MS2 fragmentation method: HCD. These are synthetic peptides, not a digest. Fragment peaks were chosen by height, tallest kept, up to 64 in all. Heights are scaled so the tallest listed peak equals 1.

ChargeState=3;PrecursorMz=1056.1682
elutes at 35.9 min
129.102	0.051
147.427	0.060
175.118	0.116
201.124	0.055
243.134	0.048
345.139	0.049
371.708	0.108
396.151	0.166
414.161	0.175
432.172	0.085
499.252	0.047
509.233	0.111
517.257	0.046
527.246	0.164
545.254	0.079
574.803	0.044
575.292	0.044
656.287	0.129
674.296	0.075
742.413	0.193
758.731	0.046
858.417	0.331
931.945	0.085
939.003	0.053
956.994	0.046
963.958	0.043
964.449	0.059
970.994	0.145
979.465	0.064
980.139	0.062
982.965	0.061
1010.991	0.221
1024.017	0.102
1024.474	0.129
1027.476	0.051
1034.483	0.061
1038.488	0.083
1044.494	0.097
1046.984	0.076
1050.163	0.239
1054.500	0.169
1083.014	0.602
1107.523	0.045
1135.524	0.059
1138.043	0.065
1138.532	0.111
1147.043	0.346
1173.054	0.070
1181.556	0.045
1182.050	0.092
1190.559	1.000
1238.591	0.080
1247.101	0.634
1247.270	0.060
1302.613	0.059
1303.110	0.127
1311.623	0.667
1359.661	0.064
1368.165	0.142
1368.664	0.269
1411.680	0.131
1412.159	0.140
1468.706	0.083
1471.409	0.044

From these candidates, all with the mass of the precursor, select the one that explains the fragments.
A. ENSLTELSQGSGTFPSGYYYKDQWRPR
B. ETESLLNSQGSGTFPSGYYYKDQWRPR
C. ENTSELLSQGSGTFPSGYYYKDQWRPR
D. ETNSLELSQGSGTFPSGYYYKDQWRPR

It is D, ETNSLELSQGSGTFPSGYYYKDQWRPR. Count the b and y ions that match: 15 for A, 12 for B, 17 for C and 20 for D.

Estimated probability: 0.99
Peak labels:
m/z 175.118: y1
m/z 201.124: int SL
m/z 243.134: int LE
m/z 345.139: b3
m/z 371.708: y5²⁺
m/z 414.161: b4-H2O
m/z 432.172: b4
m/z 517.257: a5
m/z 527.246: b5-H2O
m/z 545.254: b5
m/z 574.803: y8²⁺
m/z 656.287: b6-H2O
m/z 674.296: b6
m/z 742.413: y5
m/z 858.417: y13²⁺
m/z 931.945: y14²⁺
m/z 979.465: y25³⁺
m/z 1010.991: y16²⁺
m/z 1050.163: precursor-H2O³⁺
m/z 1054.500: y17²⁺
m/z 1083.014: y18²⁺
m/z 1138.043: y19-H2O²⁺
m/z 1138.532: y19-NH3²⁺
m/z 1147.043: y19²⁺
m/z 1181.556: y20-H2O²⁺
m/z 1182.050: y20-NH3²⁺
m/z 1190.559: y20²⁺
m/z 1238.591: y21-NH3²⁺
m/z 1247.101: y21²⁺
m/z 1302.613: y22-H2O²⁺
m/z 1303.110: y22-NH3²⁺
m/z 1311.623: y22²⁺
m/z 1359.661: y23-NH3²⁺
m/z 1368.165: y23²⁺
m/z 1368.664: y23²⁺+i
m/z 1411.680: y24²⁺
m/z 1468.706: y25²⁺